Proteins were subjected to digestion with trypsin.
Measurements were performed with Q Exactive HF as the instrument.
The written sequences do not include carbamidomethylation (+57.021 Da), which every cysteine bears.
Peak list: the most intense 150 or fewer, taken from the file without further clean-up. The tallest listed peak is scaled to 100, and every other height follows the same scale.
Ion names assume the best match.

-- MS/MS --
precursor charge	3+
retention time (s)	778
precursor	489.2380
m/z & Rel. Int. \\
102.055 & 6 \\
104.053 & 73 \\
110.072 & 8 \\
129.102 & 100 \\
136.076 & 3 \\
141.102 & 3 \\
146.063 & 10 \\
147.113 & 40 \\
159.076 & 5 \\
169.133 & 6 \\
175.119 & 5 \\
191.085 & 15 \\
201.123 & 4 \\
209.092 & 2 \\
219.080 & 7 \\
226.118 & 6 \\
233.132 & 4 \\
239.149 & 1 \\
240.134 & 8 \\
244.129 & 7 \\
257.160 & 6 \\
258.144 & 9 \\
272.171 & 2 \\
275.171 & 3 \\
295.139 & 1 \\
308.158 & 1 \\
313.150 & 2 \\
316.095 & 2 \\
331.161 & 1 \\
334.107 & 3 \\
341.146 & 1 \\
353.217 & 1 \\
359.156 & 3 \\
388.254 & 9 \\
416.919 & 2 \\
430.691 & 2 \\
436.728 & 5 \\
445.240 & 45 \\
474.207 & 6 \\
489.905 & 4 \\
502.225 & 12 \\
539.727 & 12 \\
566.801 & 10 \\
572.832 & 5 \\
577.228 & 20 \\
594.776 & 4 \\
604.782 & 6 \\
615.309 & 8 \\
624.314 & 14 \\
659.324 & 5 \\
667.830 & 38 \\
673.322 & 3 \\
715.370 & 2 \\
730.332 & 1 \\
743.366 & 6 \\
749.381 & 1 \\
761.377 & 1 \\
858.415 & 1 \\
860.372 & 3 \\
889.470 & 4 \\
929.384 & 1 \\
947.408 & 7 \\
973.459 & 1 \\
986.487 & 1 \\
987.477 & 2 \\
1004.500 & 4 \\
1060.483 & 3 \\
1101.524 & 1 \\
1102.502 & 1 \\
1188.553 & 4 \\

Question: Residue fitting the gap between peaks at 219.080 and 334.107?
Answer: The interval measures 115.027 and matches aspartate (D), residue mass 115.027.

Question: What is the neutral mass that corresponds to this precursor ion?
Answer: M = (m/z − 1.00728) × 3 = 1464.692 Da.

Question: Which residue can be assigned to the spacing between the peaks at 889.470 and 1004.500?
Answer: The two peaks differ by 115.030; this matches aspartate (D), residue mass 115.027.

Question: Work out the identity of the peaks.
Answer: 102.055 (Imm-E), 104.053 (Imm-M), 129.102 (y1-H2O), 147.113 (y1), 191.085 (a2), 219.080 (b2), 244.129 (int DK), 257.160 (y2-H2O), 258.144 (y2-NH3), 275.171 (y2), 313.150 (int SDK-H2O), 316.095 (b3-H2O), 331.161 (int SDK), 334.107 (b3), 359.156 (int DKD), 388.254 (y3), 436.728 (y7-NH3 2+), 445.240 (y7 2+), 502.225 (int DTRE), 539.727 (b9 2+), 566.801 (y9 2+), 577.228 (b5), 624.314 (y10 2+), 667.830 (y11 2+), 889.470 (y7), 986.487 (y8-H2O), 987.477 (y8-NH3), 1004.500 (y8)

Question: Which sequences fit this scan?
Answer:
- MSDKDTREDIQK (prob. 99%)

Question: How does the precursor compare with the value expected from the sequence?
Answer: Taking 489.2366 as the calculated m/z, the error equals +2.9 ppm.

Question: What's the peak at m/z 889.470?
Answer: The peak at m/z 889.470 is the ion y7, which here means the last 7 residues (TREDIQK), charge 1+.

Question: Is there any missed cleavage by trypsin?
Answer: missed=2; after K4 and R7.